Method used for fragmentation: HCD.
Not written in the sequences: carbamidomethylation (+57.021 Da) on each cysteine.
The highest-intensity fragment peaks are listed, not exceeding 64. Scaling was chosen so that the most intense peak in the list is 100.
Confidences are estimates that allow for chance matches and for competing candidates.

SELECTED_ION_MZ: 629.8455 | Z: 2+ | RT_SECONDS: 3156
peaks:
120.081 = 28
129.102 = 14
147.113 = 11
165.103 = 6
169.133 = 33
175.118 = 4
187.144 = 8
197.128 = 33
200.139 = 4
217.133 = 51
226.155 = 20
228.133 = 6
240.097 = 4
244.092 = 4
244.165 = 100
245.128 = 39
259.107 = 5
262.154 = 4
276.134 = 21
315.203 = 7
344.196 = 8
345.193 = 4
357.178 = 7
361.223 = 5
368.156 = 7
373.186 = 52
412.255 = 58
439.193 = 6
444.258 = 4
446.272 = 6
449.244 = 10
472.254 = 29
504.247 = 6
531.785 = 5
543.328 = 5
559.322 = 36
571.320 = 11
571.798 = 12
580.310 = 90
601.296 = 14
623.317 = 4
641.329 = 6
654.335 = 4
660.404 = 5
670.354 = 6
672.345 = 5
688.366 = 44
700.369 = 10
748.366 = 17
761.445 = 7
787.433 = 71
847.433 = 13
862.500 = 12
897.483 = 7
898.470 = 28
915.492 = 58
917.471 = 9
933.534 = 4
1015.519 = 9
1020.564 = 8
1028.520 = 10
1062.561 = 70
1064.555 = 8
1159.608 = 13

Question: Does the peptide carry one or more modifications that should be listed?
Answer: Nope.

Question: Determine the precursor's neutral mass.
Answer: It is 1257.676 Da, since (m/z − 1.00728) × 2 gives that value.

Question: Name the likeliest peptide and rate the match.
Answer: VPFQVEFPAPK (very strong, 99%)

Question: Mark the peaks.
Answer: immonium F at 120.081; y1-H2O+ at 129.102; y1+ at 147.113; a2+ at 169.133; b2+ at 197.128; int. QV-CO at 200.139; int. PF-CO at 217.133; y2-H2O+ at 226.155; int. QV at 228.133; y2+ at 244.165; int. PF at 245.128; int. FQ at 276.134; y3+ at 315.203; b3+ at 344.196; int. QVE at 357.178; int. PFQ at 373.186; y4+ at 412.255; a4+ at 444.258; y8-H2O++ at 449.244; b4+ at 472.254; int. FQVE at 504.247; y9++ at 531.785; a5+ at 543.328; y5+ at 559.322; b5+ at 571.320; y10-NH3++ at 571.798; y10++ at 580.310; int. PFQVE at 601.296; y6-H2O+ at 670.354; y6+ at 688.366; b6+ at 700.369; int. PFQVEF at 748.366; y7+ at 787.433; b7+ at 847.433; y8-H2O+ at 897.483; y8-NH3+ at 898.470; y8+ at 915.492; b9+ at 1015.519; y9+ at 1062.561; y10+ at 1159.608